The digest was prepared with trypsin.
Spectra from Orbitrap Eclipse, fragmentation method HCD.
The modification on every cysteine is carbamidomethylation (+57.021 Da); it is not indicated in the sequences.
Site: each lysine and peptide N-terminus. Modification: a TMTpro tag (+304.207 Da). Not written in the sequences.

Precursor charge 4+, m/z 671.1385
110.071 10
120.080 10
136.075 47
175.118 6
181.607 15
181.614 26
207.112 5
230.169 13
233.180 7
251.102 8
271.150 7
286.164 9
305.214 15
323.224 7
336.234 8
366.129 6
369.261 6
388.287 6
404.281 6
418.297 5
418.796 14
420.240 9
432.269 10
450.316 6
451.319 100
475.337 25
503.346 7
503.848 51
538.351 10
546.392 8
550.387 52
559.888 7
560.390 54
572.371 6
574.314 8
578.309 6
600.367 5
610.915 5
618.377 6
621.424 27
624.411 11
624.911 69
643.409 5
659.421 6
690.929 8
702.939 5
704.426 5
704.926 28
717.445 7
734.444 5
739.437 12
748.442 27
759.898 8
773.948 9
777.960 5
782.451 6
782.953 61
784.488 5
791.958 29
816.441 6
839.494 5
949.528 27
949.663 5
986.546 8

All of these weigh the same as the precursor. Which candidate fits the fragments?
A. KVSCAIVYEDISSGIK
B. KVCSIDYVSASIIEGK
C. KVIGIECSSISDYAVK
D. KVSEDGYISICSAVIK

KVIGIECSSISDYAVK, option C.

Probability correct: 99%
Marked peaks: y1 +K at 451.319, y2 +V at 550.387, y3 +A at 621.424, y4 +Y at 784.488, y6 +SD at 986.546, b1(2+) +K at 369.261, b2(2+) +V at 418.796, b3 +I at 949.663, b3(2+) at 475.337, b4(2+) +G at 503.848, b5(2+) +I at 560.390, b6(2+) +E at 624.911, b7(2+) +C at 704.926, b8(2+) +S at 748.442, b9(2+) +S at 791.958, b12(2+) +ISD at 949.528, b8-H2O(2+) at 739.437, b9-H2O(2+) at 782.953, b10-H2O(2+) at 839.494, internal SDY at 366.129, immonium Y at 136.075, intact tag at 305.214